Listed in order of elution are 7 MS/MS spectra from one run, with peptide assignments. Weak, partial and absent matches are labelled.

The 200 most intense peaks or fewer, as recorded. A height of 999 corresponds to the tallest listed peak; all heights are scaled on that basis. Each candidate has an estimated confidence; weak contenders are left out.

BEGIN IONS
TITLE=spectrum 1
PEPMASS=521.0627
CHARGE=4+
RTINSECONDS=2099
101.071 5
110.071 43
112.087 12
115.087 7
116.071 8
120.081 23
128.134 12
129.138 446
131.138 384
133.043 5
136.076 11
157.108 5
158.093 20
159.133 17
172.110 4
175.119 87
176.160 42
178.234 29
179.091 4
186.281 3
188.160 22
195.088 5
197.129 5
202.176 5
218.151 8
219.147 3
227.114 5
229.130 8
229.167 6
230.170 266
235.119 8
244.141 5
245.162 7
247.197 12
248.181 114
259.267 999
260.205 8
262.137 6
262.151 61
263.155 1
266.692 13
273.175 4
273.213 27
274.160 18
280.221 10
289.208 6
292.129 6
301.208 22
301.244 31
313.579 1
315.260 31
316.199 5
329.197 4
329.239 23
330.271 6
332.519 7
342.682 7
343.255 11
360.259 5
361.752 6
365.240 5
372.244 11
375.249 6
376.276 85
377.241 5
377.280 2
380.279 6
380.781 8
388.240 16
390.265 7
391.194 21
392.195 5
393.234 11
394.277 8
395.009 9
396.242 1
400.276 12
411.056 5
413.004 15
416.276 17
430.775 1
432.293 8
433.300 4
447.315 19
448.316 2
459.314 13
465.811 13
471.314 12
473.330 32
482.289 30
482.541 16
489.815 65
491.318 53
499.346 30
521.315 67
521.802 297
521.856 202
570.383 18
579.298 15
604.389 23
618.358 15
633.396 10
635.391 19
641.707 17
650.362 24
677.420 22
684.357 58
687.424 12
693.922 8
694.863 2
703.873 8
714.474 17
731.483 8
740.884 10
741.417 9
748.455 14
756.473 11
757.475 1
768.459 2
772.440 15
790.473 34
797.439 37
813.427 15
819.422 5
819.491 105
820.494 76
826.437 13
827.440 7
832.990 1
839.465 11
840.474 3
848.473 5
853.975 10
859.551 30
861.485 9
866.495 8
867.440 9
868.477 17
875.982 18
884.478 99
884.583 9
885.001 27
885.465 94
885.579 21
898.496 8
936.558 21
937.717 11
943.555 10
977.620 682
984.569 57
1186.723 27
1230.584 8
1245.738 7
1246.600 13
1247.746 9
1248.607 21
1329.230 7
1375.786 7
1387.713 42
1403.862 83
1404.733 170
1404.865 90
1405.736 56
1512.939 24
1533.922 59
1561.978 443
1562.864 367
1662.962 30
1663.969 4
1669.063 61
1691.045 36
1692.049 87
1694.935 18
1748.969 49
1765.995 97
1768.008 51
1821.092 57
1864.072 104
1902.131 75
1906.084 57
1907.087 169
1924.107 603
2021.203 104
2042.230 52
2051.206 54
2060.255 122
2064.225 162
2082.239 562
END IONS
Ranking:
1) (+229.16)-VTK(+229.16)PLAQK(+229.16)DESR plus a sodium ion in place of a proton (+21.982 Da), site not determined: uncertain
Fragment ions:
101.07 imm. Q
112.09 imm. R-NH3
128.13 reporter
129.14 reporter
131.14 reporter
157.11 y(1)-H2O
158.09 y(1)-NH3
175.12 y(1)
230.17 intact tag
244.14 y(2)-H2O
262.15 y(2)
263.16 y(2) iso1
301.24 a(1)
329.24 b(1)
391.19 y(3)
392.20 y(3) iso1
394.28 b(3)++
499.35 b(5)++
885.47 y(5)
1691.05 b(9)

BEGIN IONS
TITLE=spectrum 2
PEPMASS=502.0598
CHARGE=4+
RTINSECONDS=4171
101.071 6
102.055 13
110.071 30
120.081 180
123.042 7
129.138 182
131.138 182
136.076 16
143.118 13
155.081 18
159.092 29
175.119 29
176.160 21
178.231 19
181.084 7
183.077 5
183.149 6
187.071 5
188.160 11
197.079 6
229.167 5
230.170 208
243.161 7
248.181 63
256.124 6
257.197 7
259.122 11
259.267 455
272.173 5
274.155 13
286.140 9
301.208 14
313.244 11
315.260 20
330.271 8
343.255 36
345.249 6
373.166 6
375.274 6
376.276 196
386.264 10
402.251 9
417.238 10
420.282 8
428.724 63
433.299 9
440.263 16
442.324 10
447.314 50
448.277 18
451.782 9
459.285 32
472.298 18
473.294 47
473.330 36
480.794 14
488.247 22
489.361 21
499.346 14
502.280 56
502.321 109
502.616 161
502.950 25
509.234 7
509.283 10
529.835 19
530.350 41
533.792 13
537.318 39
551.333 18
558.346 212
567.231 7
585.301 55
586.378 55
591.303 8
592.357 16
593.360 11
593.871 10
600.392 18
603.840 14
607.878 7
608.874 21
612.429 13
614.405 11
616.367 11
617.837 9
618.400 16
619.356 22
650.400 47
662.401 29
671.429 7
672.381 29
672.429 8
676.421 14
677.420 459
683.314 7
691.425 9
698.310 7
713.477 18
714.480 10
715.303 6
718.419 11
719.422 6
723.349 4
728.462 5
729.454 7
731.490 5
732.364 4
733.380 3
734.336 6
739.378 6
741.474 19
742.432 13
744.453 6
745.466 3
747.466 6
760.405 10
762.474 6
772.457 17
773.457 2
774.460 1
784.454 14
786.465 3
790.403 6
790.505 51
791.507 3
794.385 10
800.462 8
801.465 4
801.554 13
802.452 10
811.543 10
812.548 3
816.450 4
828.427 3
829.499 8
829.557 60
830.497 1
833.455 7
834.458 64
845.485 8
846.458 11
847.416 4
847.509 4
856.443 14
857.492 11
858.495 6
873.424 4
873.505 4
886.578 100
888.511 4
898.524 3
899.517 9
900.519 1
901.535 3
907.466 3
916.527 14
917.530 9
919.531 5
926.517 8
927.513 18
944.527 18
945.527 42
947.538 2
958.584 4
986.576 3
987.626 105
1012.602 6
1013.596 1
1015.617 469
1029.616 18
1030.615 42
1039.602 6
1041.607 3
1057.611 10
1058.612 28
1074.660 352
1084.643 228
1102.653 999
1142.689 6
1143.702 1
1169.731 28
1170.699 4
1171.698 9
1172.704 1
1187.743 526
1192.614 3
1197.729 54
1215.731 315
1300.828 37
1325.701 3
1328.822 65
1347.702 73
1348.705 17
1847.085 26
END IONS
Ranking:
1) (+229.16)-IEK(+229.16)GESLIFT(-18.01)AK(+229.16): probable
Chemical formula: C85[13C]12H160N17[15N]3O24
Mass error: -6.3 ppm
Species: Bacillus subtilis
Fragment ions:
102.06 imm. E
120.08 imm. F
129.14 reporter
131.14 reporter
155.08 int(T(-18.01)A)
187.07 int(GE)
230.17 intact tag
315.26 a(1)
343.26 b(1)
376.28 y(1)
447.31 y(2)
472.30 b(2)
530.35 y(3)
551.33 y(8)-H2O++
677.42 y(4)
790.51 y(5)
791.51 y(5) iso1
801.55 a(3)
811.54 b(3)-H2O
812.55 b(3)-H2O iso1
829.56 b(3)
886.58 b(4)
987.63 a(5)
1015.62 b(5)
1074.66 a(6)
1084.64 b(6)-H2O
1102.65 b(6)
1187.74 a(7)
1197.73 b(7)-H2O
1215.73 b(7)
1300.83 a(8)
1328.82 b(8)

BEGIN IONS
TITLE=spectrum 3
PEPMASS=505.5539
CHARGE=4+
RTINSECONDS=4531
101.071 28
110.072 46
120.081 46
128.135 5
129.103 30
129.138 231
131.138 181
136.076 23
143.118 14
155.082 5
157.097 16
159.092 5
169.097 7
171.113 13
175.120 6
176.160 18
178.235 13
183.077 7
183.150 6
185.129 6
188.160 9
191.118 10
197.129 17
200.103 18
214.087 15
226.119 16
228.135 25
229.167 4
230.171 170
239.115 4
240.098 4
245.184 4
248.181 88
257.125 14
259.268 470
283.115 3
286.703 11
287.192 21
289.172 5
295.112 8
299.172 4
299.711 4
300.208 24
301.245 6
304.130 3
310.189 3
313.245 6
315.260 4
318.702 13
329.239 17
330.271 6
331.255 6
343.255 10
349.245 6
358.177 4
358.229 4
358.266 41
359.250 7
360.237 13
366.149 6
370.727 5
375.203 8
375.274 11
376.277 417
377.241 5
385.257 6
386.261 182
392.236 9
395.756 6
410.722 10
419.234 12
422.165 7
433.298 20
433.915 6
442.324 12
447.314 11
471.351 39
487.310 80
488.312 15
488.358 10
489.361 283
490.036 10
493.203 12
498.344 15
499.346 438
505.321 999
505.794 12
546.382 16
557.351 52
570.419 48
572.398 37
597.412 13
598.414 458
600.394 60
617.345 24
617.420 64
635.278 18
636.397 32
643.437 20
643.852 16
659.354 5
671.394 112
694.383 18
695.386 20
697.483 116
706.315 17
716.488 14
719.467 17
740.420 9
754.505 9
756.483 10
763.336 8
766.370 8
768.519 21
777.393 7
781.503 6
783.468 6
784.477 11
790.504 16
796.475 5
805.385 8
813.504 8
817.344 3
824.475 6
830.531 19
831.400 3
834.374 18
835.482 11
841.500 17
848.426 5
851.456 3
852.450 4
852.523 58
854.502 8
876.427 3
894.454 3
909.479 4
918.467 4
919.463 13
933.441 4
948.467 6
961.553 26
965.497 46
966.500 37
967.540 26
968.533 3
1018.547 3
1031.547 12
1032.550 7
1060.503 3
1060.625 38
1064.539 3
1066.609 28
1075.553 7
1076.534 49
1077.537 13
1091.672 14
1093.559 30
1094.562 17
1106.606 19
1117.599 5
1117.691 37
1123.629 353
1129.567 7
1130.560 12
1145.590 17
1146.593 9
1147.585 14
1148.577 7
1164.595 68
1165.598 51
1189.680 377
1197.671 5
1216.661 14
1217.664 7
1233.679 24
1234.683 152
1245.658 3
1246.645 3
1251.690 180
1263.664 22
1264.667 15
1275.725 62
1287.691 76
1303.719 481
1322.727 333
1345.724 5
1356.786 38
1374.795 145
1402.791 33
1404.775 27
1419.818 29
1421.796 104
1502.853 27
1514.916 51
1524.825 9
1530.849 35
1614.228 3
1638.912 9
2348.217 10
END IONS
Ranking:
1) (+229.16)-GVLVVAQGVDNVQIK(+229.16) plus a sodium ion in place of a proton (+21.982 Da), site not determined: probable
Species: Bacillus subtilis
Fragment ions:
101.07 imm. Q
128.14 reporter
129.10 int(GV-CO)
129.14 reporter
131.14 reporter
143.12 int(VA-CO)
157.10 int(GV)
171.11 int(VA)
200.10 int(AQ)
228.14 int(VQ)
230.17 intact tag
245.18 y(2)++
257.13 int(AQG)
287.19 b(1)
299.17 int(VAQ)
358.27 a(2)
359.25 y(1)-NH3
376.28 y(1)
386.26 b(2)
422.17 int(QGVD(+21.98))
471.35 a(3)
489.36 y(2)
499.35 b(3)
570.42 a(4)
598.41 b(4)
600.39 y(3)-NH3
617.35 y(9)-H2O++
617.42 y(3)
697.48 b(5)
716.49 y(4)
768.52 b(6)
813.50 y(5)-NH3
830.53 y(5)
967.54 y(6)
1066.61 y(7)
1106.61 y(8)-NH3
1123.63 y(8)
1189.68 b(10)
1233.68 y(9)-H2O
1251.69 y(9)
1275.73 a(11)
1303.72 b(11)
1322.73 y(10)
1374.80 a(12)
1402.79 b(12)
1404.78 y(11)-NH3
1421.80 y(11)
1502.85 y(12)-H2O
1530.85 b(13)

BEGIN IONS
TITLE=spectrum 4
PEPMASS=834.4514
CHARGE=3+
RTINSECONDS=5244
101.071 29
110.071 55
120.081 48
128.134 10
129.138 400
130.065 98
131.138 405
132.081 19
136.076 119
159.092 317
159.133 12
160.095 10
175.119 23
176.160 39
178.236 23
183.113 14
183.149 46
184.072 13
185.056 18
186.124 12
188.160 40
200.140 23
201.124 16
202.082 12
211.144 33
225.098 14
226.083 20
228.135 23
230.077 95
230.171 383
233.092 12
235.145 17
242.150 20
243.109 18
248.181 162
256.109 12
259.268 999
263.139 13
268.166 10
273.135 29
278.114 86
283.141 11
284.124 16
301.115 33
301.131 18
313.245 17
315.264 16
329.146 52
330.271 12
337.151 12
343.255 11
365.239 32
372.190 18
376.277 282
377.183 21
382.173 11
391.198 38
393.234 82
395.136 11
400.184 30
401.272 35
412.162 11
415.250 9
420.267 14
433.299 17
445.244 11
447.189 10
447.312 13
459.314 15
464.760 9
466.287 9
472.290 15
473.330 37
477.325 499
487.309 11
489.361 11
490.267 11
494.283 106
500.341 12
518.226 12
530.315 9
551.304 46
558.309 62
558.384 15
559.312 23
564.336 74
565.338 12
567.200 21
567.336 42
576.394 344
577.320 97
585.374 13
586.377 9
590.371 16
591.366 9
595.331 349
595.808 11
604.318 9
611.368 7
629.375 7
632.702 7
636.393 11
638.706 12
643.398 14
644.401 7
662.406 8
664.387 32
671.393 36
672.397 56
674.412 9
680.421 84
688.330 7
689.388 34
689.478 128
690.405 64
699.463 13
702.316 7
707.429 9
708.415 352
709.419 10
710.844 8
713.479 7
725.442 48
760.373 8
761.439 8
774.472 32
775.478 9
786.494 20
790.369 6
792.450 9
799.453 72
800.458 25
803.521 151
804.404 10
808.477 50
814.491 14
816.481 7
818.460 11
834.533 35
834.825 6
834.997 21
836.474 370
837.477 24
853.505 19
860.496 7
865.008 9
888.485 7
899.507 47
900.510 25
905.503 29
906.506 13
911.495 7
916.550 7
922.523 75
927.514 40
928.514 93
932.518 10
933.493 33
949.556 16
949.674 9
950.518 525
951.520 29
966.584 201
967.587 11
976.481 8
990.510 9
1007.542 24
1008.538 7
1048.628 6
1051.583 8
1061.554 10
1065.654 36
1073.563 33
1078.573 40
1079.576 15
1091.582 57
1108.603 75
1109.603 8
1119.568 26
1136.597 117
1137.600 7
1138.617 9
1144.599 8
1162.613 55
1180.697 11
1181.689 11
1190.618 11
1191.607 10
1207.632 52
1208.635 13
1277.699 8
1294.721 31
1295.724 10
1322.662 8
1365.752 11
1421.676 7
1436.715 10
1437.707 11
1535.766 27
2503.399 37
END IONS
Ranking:
1) (+229.16)-YTTIQNWANN(+0.98)VYNLVTK(+229.16): uncertain
2) (+229.16)-YTTIQNWAN(+0.98)NVYNLVTK(+229.16): uncertain
Species: Bacillus subtilis
Fragment ions, taking the likeliest candidate:
101.07 imm. Q
128.13 reporter
129.14 reporter
131.14 reporter
136.08 imm. Y
159.09 imm. W
160.10 imm. W iso1
183.11 int(VT-H2O)
200.14 int(NL-CO)
201.12 int(VT)
202.08 int(NN(+0.98)-CO)
228.14 int(NL)
230.08 int(NN(+0.98))
230.17 intact tag
235.15 int(VY-CO)
242.15 int(IQ)
243.11 int(QN)
263.14 int(VY)
273.14 int(NW-CO)
278.11 int(YN)
301.12 int(ANN(+0.98))
301.13 int(NW)
329.15 int(NN(+0.98)V)
365.24 a(1)
376.28 y(1)
377.18 int(VYN)
391.20 int(YNL)
393.23 b(1)
400.18 int(ANN(+0.98)V)
459.31 y(2)-H2O
466.29 a(2)
477.33 y(2)
490.27 int(VYNL)
494.28 b(2)
558.38 y(3)-H2O
567.34 a(3)
576.39 y(3)
577.32 b(3)-H2O
595.33 b(3)
680.42 a(4)
689.48 y(4)
690.41 b(4)-H2O
708.42 b(4)
709.42 b(4) iso1
786.49 y(5)-NH3
803.52 y(5)
808.48 a(5)
818.46 b(5)-H2O
836.47 b(5)
837.48 b(5) iso1
922.52 a(6)
933.49 b(6)-NH3
949.56 y(6)-NH3
950.52 b(6)
951.52 b(6) iso1
966.58 y(6)
967.59 y(6) iso1
1048.63 y(7)-NH3
1065.65 y(7)
1108.60 a(7)
1109.60 a(7) iso1
1119.57 b(7)-NH3
1136.60 b(7)
1137.60 b(7) iso1
1190.62 b(8)-NH3
1207.63 b(8)
1208.64 b(8) iso1
1277.70 y(9)-NH3
1294.72 y(9)
1295.72 y(9) iso1
1365.75 y(10)
1436.72 b(10)
1437.71 b(10) iso1
1535.77 b(11)

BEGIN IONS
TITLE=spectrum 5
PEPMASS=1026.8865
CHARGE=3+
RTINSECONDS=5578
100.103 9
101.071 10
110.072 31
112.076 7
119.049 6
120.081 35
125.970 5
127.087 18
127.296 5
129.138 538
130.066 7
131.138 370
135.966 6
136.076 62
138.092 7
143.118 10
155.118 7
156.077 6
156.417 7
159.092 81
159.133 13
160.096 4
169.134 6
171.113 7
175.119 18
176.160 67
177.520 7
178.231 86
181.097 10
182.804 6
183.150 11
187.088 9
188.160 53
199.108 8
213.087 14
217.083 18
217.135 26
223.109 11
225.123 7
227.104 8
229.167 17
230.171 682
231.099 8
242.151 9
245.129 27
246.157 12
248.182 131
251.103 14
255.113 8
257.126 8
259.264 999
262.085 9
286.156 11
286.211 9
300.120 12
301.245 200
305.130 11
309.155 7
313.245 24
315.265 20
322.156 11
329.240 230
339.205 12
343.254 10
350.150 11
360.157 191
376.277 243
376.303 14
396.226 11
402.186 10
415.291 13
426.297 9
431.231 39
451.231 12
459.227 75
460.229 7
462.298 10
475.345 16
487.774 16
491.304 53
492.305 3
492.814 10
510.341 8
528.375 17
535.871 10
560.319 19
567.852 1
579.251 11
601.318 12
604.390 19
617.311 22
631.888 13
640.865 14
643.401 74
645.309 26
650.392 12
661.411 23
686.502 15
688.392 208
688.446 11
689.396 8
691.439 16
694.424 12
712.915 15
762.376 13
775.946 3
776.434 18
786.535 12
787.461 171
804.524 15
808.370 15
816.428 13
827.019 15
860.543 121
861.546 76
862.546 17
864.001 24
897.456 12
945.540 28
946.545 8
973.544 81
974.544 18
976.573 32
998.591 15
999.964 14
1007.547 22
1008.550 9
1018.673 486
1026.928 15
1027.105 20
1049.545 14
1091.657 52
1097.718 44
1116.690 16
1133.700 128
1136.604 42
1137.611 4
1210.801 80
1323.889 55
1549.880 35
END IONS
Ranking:
1) (+229.16)-VPFDVWYSETSLYQN(+0.98)GK(+229.16)IDK(+229.16) with an M+1 precursor: probable
Chemical formula: C135[13C]12H220N27[15N]3O41
Species: Bacillus subtilis
Fragment ions:
101.07 imm. Q
120.08 imm. F
129.14 reporter
131.14 reporter
136.08 imm. Y
159.09 imm. W
160.10 imm. W iso1
230.17 intact tag
246.16 y(2)++
301.25 a(1)
329.24 b(1)
360.16 int(PFD)
376.28 y(1)
426.30 b(2)
459.23 int(PFDV)
460.23 int(PFDV) iso1
491.30 y(2)
492.31 y(2) iso1
528.38 int(GK(+229.16)I)
604.39 y(3)
643.40 int(N(+0.98)GK(+229.16)I)
645.31 int(PFDVW)
688.39 b(4)
689.40 b(4) iso1
712.92 y(8)++
787.46 b(5)
808.37 int(PFDVWY)
945.54 a(6)
946.55 a(6) iso1
973.54 b(6)
974.54 b(6) iso1
1018.67 y(5)
1133.70 y(6)
1136.60 b(7)
1137.61 b(7) iso1

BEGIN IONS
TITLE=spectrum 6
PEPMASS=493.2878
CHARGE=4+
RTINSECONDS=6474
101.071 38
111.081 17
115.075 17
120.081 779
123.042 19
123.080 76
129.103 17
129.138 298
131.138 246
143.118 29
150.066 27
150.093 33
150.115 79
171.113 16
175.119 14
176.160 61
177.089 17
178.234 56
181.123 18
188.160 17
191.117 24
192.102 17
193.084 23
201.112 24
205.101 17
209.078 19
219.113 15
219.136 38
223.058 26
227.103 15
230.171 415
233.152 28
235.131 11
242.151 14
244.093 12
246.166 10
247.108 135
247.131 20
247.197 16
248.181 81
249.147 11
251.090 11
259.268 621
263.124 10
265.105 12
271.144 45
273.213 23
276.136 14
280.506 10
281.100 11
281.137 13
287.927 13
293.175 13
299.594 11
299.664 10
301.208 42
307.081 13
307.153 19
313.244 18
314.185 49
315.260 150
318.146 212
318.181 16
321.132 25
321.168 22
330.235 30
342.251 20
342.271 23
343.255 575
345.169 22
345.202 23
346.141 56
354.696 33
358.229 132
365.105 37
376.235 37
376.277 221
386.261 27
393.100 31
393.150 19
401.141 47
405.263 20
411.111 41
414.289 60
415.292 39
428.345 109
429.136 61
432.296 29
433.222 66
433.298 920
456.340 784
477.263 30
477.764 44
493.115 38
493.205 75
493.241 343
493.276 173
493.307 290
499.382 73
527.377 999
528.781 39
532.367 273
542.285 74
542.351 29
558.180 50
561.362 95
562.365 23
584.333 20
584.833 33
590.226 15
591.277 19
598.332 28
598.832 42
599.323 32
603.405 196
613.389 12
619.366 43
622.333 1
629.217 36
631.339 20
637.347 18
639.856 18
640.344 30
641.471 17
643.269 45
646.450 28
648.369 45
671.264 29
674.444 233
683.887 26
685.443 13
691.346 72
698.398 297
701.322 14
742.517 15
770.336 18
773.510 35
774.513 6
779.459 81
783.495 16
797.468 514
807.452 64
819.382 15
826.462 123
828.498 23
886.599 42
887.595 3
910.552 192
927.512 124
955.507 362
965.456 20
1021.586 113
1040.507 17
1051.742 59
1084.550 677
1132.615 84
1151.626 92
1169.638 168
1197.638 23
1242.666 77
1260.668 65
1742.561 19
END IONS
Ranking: no confident match

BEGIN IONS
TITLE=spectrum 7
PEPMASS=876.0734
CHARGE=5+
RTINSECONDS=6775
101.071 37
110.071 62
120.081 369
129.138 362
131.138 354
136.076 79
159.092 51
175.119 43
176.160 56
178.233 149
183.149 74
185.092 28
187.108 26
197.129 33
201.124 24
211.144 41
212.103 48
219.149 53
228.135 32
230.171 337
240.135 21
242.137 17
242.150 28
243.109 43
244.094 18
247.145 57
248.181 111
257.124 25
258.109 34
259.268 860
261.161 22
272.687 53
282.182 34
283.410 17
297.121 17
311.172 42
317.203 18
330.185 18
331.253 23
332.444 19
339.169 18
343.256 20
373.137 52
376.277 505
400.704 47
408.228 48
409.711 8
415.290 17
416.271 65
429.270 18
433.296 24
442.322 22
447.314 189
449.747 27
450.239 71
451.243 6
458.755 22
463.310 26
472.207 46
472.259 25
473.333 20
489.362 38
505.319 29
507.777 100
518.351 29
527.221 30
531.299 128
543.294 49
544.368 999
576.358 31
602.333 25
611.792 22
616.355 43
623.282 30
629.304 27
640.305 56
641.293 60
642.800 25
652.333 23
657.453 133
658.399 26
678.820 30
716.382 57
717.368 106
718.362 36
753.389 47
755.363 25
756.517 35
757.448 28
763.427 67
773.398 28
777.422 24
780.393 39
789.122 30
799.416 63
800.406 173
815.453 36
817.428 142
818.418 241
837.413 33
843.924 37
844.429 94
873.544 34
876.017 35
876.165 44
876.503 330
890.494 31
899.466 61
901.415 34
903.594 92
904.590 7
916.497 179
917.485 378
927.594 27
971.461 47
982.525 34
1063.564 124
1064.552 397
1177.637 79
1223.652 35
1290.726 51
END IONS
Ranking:
1) (+229.16)-SVN(+0.98)ADTVFILPNNSNIIM(+15.99)AANQAASVVDEQVFVIPAK(+229.16) with an M+1 precursor: favoured
Fragment ions:
101.07 imm. Q
120.08 imm. F
129.14 reporter
131.14 reporter
183.15 int(LP-CO)
187.11 int(SV)
201.12 int(TV)
211.14 int(LP)
212.10 int(PN)
219.15 int(VF-CO)
228.14 int(NI)
230.17 intact tag
243.11 int(NQ)
247.15 int(VF)
257.12 int(AAN)
258.11 int(EQ)
261.16 int(FI)
272.69 y(3)++
282.18 int(IPA)
317.20 b(1)
373.14 int(DEQ)
376.28 y(1)
416.27 b(2)
447.31 y(2)
472.21 int(VDEQ)
527.22 int(PNNSN)
531.30 b(3)
544.37 y(3)
602.33 b(4)
640.31 int(PNNSNI)
657.45 y(4)
717.37 b(5)
756.52 y(5)
800.41 b(6)-H2O
818.42 b(6)
899.47 b(7)-H2O
903.59 y(6)
904.59 y(6) iso1
917.49 b(7)
1064.55 b(8)
1177.64 b(9)
1223.65 y(21)++
1290.73 b(10)

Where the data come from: Organism of origin: Bacillus subtilis PY79. The sample: strain: PY79; material: mature spores; extract: high pH reversed-phase peptide fraction; fraction: 6. Protein digestion was performed with trypsin. The instrument used was Orbitrap Fusion.